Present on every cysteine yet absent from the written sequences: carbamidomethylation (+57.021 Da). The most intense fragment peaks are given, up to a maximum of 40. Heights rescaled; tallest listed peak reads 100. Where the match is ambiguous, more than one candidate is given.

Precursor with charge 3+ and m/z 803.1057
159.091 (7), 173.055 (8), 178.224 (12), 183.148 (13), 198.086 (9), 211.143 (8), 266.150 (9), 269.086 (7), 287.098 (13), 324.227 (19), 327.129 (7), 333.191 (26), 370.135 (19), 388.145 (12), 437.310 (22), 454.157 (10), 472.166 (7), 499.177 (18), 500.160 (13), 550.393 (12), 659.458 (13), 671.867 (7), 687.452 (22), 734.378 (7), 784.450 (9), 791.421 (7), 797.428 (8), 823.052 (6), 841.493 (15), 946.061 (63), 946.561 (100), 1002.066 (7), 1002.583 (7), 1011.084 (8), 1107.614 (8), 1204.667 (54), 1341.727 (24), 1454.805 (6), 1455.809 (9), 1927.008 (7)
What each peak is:
m/z 333.191: y2 +WK
m/z 734.378: y6
m/z 1107.614: y9 +FLL
m/z 1204.667: y10 +P
m/z 1341.727: y11 +H
m/z 1454.805: y12 +L
m/z 784.450: y13++ +L
m/z 946.061: y16++ +PIL
m/z 173.055: b2 +DG
m/z 287.098: b3 +N
m/z 388.145: b4 +T
m/z 1002.066: y17-NH3++
m/z 269.086: b3-H2O
m/z 370.135: b4-H2O
m/z 499.177: b5-H2O
m/z 500.160: b5-NH3
m/z 797.428: parent-NH3+++
m/z 183.148: internal PI-CO
m/z 211.143: internal PI
m/z 324.227: internal PIL
m/z 437.310: internal PILL
m/z 550.393: internal PILLL
m/z 687.452: internal PILLLH
m/z 159.091: Imm-W
m/z 946.561: y16++ isotope
m/z 1455.809: y12 isotope
Best candidate: DGNTEPILLLHPFLLSQSVWK - confident
PTMs: none
Elemental formula: C113H175N27O31
Calculated monoisotopic mass: 2406.2947 Da
Precursor mass error: +0.2 ppm
Share of listed intensity explained: 81%
Backbone bonds with an ion: 11 of 20
Protein match: Hydrolase, alpha/beta fold family protein, putative (MSMEG_1655, A0QSZ4)
Protein positions: 13-33
Taxon: Mycolicibacterium smegmatis
Observed mass: 2406.295 Da
Order not fixed by the main ion series: D1-G2, P6-L8, F13-L15, S16-V19, W20-K21

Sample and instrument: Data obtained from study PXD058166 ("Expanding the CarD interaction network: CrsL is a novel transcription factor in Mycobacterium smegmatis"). Taxon: Mycolicibacterium smegmatis. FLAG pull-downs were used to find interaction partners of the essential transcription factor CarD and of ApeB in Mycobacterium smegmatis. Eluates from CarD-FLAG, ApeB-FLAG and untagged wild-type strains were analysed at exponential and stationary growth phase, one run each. Recorded for this sample: material: cells; genotype: ApeB-FLAG; treatment: anhydrotetracycline induction; dose: 10 ng/mL anhydrotetracycline; time: stationary phase (24 h); medium: Middlebrook 7H9 with 0.2% glycerol and 0.05% Tween 80; extract: anti-FLAG immunoprecipitation eluate. Proteolysis was carried out with trypsin. The peptide ions were fragmented by HCD; the mass spectrometer was Orbitrap Fusion Lumos.